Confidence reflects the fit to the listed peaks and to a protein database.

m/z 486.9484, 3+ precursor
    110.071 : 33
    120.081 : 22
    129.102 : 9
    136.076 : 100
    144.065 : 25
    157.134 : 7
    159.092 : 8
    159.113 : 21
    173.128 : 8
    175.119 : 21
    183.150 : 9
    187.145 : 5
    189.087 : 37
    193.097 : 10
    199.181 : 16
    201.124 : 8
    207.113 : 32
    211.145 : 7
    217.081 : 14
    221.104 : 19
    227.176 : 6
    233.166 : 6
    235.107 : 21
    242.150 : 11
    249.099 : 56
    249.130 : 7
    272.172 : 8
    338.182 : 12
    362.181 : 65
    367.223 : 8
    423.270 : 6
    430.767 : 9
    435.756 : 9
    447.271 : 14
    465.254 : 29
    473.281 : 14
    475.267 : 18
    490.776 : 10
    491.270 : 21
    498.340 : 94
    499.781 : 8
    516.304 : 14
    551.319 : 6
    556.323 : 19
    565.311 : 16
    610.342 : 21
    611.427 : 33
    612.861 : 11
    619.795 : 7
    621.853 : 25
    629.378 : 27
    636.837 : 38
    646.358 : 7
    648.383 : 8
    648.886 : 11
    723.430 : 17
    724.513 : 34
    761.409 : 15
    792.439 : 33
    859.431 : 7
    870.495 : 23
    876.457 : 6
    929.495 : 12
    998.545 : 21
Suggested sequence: YAIIQFLHGQLR
Probability correct: 0.99
Precursor error: +6.2 ppm | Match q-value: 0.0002 | Protein: Small glutamine-rich tetratricopeptide repeat-containing protein alpha (Sgta, Q8BJU0) | Position in protein: 9-20 | Species: Mus musculus | Measured neutral mass: 1457.823 Da
Peak identities: H immonium = 110.07, F immonium = 120.08, Y immonium = 136.08, y1 = 175.12, a2 = 207.11, b2 = 235.11, y7^2 = 435.76, y4 = 473.28, y8-NH3^2 = 491.27, y8^2 = 499.78, y9^2 = 556.32, y5 = 610.34, y10^2 = 612.86, y11^2 = 648.38, y11^2 iso1 = 648.89, y6 = 723.43, y7 = 870.50, y8 = 998.55

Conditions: The sample was obtained from Mus musculus. Recorded for this sample: material: primary myoblasts; genotype: floxed control (Tnf flox); time: 2 days differentiation; extract: cytoplasmic protein fraction. Protease: trypsin. Acquisition details: instrument Orbitrap Exploris 480, fragmentation HCD.